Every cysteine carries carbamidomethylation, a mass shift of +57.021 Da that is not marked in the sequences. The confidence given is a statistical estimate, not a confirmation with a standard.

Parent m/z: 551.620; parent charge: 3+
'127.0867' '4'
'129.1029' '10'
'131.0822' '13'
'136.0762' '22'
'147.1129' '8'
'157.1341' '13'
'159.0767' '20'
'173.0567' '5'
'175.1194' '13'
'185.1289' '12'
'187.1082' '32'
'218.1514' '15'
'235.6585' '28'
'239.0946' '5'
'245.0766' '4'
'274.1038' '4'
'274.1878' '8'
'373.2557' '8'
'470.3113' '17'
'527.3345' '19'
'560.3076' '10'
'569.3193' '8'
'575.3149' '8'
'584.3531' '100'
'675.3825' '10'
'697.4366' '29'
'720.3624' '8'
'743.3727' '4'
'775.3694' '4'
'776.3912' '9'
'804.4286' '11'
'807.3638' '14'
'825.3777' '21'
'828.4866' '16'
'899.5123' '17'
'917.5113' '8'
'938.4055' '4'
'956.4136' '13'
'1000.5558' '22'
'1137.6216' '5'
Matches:
  TGDEIHTAMLGGPVVR | 99%
Elemental formula: C70H117N21O23S; Share of listed intensity explained: 70%; Bond coverage: 14 of 15; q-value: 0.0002; Order not shown by the fragments: E4-I5
Identified fragments:
175.1194 y1+
274.1878 y2+
373.2557 y3+
470.3113 y4+
235.6585 y4++
527.3345 y5+
584.3531 y6+
697.4366 y7+
828.4866 y8+
899.5123 y9+
1000.5558 y10+
1137.6216 y11+
569.3193 y11++
776.3912 y15++
159.0767 b2+
274.1038 b3+
825.3777 b8+
956.4136 b9+
560.3076 y11-H2O++
807.3638 b8-H2O+
938.4055 b9-H2O+
131.0822 a2+
173.0567 int GD
245.0766 int DE

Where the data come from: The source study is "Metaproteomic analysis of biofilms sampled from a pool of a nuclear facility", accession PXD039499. Digestion enzyme: trypsin. MS instrument: Q Exactive HF.